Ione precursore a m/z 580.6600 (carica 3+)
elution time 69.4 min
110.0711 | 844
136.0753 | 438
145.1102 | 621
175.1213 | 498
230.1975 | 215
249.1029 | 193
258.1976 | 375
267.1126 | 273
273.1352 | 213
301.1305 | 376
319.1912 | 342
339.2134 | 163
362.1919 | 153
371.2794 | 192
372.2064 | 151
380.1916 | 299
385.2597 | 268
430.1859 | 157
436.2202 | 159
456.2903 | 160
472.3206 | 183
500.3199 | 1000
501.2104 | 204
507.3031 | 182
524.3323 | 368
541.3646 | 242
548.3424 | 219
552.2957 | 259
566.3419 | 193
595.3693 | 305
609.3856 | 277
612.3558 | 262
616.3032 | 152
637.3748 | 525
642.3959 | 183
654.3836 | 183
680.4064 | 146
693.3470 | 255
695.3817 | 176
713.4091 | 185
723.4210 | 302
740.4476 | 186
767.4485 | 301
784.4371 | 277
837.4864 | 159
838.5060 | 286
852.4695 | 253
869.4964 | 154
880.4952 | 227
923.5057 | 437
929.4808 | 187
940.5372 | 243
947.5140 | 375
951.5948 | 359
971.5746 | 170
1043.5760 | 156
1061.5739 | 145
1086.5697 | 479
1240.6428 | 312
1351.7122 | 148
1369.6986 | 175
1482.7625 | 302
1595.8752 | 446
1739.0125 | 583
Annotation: 110.0711 -> Imm-H; 136.0753 -> Imm-Y; 145.1102 -> whole tag; 175.1213 -> y1+; 230.1975 -> a1+; 258.1976 -> b1+; 273.1352 -> HY-CO internal; 301.1305 -> HY internal; 319.1912 -> b4++; 371.2794 -> b2+; 380.1916 -> LEH internal; 472.3206 -> a3+; 500.3199 -> b3+; 501.2104 -> EHYA internal; 524.3323 -> y4-NH3+; 541.3646 -> y4+; 552.2957 -> y9++; 595.3693 -> y5-NH3+; 609.3856 -> a4+; 637.3748 -> b4+; 723.4210 -> y6-NH3+; 740.4476 -> y6+; 852.4695 -> y7-NH3+; 869.4964 -> y7+; 923.5057 -> y8-NH3+; 940.5372 -> y8+; 1086.5697 -> y9-NH3+; 1240.6428 -> y10+; 1351.7122 -> y11-H2O+; 1369.6986 -> y11+; 1482.7625 -> y12+
Match: (+144.10)-ILEHYAEQAPLRR
Assignment confidence: secure, 99%
Lower-ranked matches: n/a
Mods: an iTRAQ 4-plex tag on the N-terminus; Molecular formula: C75[13C]3H126N23[15N]O21; Calculated mass: 1738.9600 Da; Mass error: -1.1 ppm; Share of listed intensity explained: 59%; Protein match: Enoyl-[acyl-carrier-protein] reductase [NADH] (DN052_06130, A0A2W1KJR0); Organism: Acidithiobacillus ferrooxidans; Stretches of unproven order: Q8-A9, P10-R12

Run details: Sample: Acidithiobacillus ferrooxidans ATCC 53993. The study asks how the biomining acidophile Acidithiobacillus ferrooxidans ATCC 53993 copes with high cadmium concentrations. Cells grown without cadmium, cells adapted to 100 mM CdSO4 and cells given a 60 min shock in 75 mM CdSO4 were compared by iTRAQ 4-plex quantitative proteomics. The three labelled samples were pooled into one mix, which was injected three times as technical replicates. Sample conditions: strain: ATCC 53993; material: cells; itraq mix: control (114), adapted to 100 mM CdSO4 (115), 60 min shock in 75 mM CdSO4 (116). Digest: trypsin. Acquisition instrument: TripleTOF 5600.